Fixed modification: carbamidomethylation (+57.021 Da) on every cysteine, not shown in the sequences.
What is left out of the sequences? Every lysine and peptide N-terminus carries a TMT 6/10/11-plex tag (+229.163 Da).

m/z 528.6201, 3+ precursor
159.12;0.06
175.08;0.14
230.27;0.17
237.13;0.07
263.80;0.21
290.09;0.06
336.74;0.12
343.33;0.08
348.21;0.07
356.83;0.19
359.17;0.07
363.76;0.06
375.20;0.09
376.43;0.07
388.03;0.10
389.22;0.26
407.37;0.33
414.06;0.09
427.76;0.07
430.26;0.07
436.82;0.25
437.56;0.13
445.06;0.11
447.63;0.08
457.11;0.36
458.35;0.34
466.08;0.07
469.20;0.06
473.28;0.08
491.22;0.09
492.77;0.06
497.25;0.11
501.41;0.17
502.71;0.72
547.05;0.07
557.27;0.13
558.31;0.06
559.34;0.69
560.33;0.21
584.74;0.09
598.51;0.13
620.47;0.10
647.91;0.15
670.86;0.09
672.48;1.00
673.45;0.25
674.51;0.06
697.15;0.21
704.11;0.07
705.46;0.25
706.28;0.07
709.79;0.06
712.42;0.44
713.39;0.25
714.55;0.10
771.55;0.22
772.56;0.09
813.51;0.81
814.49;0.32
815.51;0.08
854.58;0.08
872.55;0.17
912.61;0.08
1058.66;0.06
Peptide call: GTGNLVTWHVDR, 0.99
Calculated mass: 1582.8419 Da
Share of listed intensity explained: 62%
Bond coverage: 8 of 11
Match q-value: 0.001
Neutral mass: 1582.838 Da
Stretches of unproven order: G1-N4
Peaks accounted for:
159.12,imm W
175.08,y1
263.80,y4++
290.09,y2
356.83,y5++
389.22,y3
407.37,y6++
436.82,b7++
457.11,y7++
559.34,b4
560.33,b4 isotope
598.51,b9++
647.91,b10++
672.48,b5
673.45,b5 isotope
705.46,b11++
712.42,y5
713.39,y5 isotope
771.55,b6
772.56,b6 isotope
813.51,y6
814.49,y6 isotope
854.58,b7-H2O
872.55,b7
912.61,y7
1058.66,b8

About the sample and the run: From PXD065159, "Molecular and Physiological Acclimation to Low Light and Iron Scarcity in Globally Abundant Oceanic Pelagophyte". The sample analysed here came from Pelagomonas calceolata. Sample conditions: strain: CCMP1756; material: cells; medium: Aquil synthetic seawater; mixed conditions: iron replete, deplete and resupply at high and low light, day and night, plus pooled reference; fraction: 10. Protease for the digest: trypsin. The measurements used LTQ Orbitrap Velos as the mass spectrometer and CID for fragmentation. Fragment masses are of low resolution, good to about 0.5 m/z.